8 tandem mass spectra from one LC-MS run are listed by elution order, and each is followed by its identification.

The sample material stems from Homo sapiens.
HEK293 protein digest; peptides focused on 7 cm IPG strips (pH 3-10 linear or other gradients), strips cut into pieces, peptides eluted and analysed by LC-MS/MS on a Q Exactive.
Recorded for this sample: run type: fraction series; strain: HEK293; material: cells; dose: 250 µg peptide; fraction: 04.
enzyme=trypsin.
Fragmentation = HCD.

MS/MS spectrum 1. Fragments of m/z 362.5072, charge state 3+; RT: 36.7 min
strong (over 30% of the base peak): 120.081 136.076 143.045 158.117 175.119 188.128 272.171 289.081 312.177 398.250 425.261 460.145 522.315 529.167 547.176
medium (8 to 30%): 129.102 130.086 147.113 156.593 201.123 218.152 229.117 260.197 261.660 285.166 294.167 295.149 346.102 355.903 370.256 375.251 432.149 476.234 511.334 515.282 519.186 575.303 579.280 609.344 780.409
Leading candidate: [Carbamyl]-DFGNSPLHR (prob. 0.99)
Fragment ions:
120.081	Imm-F
156.593	y2^2+
175.119	y1
261.660	y4^2+
294.167	y2-H2O
295.149	y2-NH3
312.177	y2
425.261	y3
460.145	b4-NH3
522.315	y4
547.176	b5-NH3
609.344	y5
780.409	y7

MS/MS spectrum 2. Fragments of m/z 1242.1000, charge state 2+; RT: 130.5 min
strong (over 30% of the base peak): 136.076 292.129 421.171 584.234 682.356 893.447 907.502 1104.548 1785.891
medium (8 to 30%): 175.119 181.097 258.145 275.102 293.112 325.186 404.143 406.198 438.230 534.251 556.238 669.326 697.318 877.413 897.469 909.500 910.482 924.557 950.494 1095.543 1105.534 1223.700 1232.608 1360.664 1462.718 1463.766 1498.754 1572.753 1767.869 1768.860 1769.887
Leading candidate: YQEYIPVQTGAHADLNPFYQK isolated at M+1 (prob. 0.90)
Fragment ions:
136.076	Imm-Y
258.145	y2-NH3
275.102	b2-NH3
292.129	b2
293.112	int EY
325.186	int PVQ
404.143	b3-NH3
406.198	int EYI
421.171	b3
438.230	y3
534.251	int QEYI
556.238	a4
584.234	b4
669.326	a5
682.356	y5
697.318	b5
893.447	b7
1095.543	y9
1232.608	y10
1360.664	y12
1572.753	y14-NH3
1767.869	y16-H2O
1768.860	y16-NH3
1785.891	y16

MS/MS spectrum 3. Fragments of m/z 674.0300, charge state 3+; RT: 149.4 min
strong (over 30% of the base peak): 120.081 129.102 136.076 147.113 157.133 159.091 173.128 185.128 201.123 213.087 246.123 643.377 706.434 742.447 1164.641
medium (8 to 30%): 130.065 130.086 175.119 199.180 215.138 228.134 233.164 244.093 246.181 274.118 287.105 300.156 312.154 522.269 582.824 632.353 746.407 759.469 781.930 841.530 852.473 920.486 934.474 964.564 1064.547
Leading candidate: IASWADLVN[Deamidated]AHVVPGSGVVK (prob. 0.99)
Fragment ions:
129.102	y1-H2O
130.086	y1-NH3
147.113	y1
157.133	a2
159.091	Imm-W
173.128	y3^2+
185.128	b2
246.123	int SW-CO
246.181	y2
274.118	int SW
300.156	int ADL
582.824	y12^2+
632.353	y13^2+
643.377	y7
742.447	y8
746.407	y15^2+
781.930	y16^2+
1164.641	y12

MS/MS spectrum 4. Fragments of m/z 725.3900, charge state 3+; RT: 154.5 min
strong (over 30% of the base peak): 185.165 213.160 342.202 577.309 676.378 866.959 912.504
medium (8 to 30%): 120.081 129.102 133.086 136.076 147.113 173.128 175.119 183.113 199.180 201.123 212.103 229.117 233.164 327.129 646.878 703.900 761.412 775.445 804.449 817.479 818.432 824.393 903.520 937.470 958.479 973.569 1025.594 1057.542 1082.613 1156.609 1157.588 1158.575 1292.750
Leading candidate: LVEVPNDGGPLGIHVVPFSAR isolated at M+1 (prob. 0.85); else something else (prob. 0.15)
Fragment ions:
120.081	Imm-F
175.119	y1
185.165	a2
201.123	int VE-CO
212.103	int PN
213.160	b2
229.117	int VE
327.129	int PND
342.202	b3
577.309	y5
646.878	y12^2+
676.378	y6
703.900	y14^2+
761.412	y15^2+
775.445	y7
818.432	y16^2+
866.959	y17^2+
912.504	y8
1025.594	y9
1082.613	y10
1292.750	y12

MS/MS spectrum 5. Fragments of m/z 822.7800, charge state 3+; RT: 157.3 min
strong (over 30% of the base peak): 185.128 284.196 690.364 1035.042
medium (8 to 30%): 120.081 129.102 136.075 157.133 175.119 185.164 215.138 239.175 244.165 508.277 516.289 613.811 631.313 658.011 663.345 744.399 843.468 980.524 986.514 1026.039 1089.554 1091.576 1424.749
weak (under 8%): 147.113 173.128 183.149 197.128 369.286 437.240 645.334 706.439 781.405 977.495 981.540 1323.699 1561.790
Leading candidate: LAVLPPELAHTTELHVLDVAGNR isolated at M+1 (prob. 0.90)
Fragment ions:
157.133	a2
175.119	y1
185.128	b2
284.196	b3
437.240	int LPPE
508.277	int PPELA
516.289	y5
631.313	y6
645.334	int PPELAH
744.399	y7
781.405	y14^2+
843.468	y8
980.524	y9
986.514	y18^2+
1026.039	y19-H2O^2+
1035.042	y19^2+
1091.576	y20^2+
1323.699	y12
1424.749	y13

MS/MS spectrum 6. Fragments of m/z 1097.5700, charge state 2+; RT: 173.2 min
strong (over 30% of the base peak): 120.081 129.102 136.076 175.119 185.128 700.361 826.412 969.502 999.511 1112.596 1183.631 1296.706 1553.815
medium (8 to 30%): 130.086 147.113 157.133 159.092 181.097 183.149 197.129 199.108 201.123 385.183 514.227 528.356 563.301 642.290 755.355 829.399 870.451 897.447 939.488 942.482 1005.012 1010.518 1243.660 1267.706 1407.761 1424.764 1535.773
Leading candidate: ALAPTWEQLALGLEHSETVK isolated at M+1 (prob. 0.90)
Fragment ions:
129.102	y1-H2O
130.086	y1-NH3
147.113	y1
157.133	a2
159.092	Imm-W
181.097	int PT-H2O
185.128	b2
199.108	int PT
201.123	int TV
385.183	int PTW
514.227	int PTWE
563.301	y5
642.290	int PTWEQ
700.361	y6
829.399	y7
870.451	y15^2+
897.447	b8
942.482	y8
969.502	y17^2+
999.511	y9
1005.012	y18^2+
1010.518	b9
1112.596	y10
1183.631	y11
1296.706	y12
1407.761	y13-NH3
1424.764	y13
1553.815	y14

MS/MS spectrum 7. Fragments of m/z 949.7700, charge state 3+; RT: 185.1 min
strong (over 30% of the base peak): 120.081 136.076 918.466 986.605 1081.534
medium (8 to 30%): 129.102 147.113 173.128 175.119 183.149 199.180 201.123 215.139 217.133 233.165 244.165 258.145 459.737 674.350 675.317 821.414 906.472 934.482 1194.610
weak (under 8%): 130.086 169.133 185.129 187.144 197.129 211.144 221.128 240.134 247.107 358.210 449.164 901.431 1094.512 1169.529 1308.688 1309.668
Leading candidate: SLSTFM[Oxidation]NAFTASDYTLYPFSTQNPK (prob. 0.90)
Fragment ions:
120.081	Imm-F
129.102	y1-H2O
130.086	y1-NH3
136.076	Imm-Y
147.113	y1
173.128	a2
187.144	int TL-CO
197.129	int TL-H2O
201.123	b2
215.139	int TL
244.165	y2
358.210	y3
459.737	y8^2+
674.350	y6
821.414	y7
918.466	y8
1081.534	y9
1169.529	b11-H2O
1194.610	y10

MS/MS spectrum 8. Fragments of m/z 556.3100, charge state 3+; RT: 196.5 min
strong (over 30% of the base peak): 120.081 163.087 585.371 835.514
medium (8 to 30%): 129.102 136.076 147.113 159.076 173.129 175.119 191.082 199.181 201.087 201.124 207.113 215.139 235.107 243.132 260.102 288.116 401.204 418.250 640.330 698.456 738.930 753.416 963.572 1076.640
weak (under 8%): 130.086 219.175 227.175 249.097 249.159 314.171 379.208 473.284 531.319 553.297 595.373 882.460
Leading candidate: [Carbamyl]-FSAELIQHIPLSLR (prob. 0.99)
Fragment ions:
120.081	Imm-F
159.076	int SA
163.087	a1
173.129	int LS-CO
175.119	y1
191.082	b1
199.181	int LI-CO
201.087	int AE
201.124	int LS
215.139	int EL-CO
227.175	int LI
243.132	int EL
260.102	b2-H2O
288.116	int SAE
314.171	int AEL
379.208	int IQH
401.204	int SAEL
473.284	y8-H2O^2+
585.371	y5
595.373	y10^2+
698.456	y6
738.930	y13^2+
835.514	y7
963.572	y8